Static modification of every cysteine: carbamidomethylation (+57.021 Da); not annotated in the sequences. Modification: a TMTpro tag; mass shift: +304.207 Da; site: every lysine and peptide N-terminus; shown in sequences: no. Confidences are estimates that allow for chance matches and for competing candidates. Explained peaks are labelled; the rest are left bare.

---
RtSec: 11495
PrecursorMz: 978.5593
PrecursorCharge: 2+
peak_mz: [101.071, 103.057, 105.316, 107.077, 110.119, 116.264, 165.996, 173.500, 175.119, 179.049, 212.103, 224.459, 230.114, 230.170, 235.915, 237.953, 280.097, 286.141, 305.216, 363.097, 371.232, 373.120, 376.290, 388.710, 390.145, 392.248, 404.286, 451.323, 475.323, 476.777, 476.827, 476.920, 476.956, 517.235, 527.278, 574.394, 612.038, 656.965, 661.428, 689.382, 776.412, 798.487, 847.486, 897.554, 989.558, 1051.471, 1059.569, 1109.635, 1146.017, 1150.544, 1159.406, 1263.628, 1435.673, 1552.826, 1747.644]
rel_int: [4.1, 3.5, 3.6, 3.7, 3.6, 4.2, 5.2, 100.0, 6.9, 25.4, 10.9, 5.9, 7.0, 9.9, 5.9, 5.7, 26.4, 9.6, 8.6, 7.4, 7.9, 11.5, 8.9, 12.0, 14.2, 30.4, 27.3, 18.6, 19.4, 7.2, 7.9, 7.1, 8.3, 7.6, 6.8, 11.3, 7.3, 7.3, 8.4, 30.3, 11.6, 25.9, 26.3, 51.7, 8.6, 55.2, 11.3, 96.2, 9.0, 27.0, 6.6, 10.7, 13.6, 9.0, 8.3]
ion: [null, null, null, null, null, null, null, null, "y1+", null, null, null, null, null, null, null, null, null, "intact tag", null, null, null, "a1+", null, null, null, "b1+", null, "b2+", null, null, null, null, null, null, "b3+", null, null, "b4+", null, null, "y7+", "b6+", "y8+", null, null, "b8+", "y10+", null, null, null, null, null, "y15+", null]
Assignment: VAVSADPN[Deamidated]VPNVIVTR 99%
PTMs: deamidation on N8
Matched intensity: 35%
From protein: Rho GDP-dissociation inhibitor 1 (Arhgdia, Q99PT1)
Position in protein: 59-74
Species: Mus musculus
Observed mass: 1955.104 Da
Stretches of unproven order: A5-D6, P7-N8, P10-T15

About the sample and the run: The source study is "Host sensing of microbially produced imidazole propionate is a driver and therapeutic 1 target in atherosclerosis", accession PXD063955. Organism: Mus musculus. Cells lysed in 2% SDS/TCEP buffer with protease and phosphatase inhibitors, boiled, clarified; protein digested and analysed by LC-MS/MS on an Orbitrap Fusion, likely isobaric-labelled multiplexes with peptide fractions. Peptides were generated by digestion with trypsin. The peptide ions were fragmented by HCD; the mass spectrometer was Orbitrap Fusion.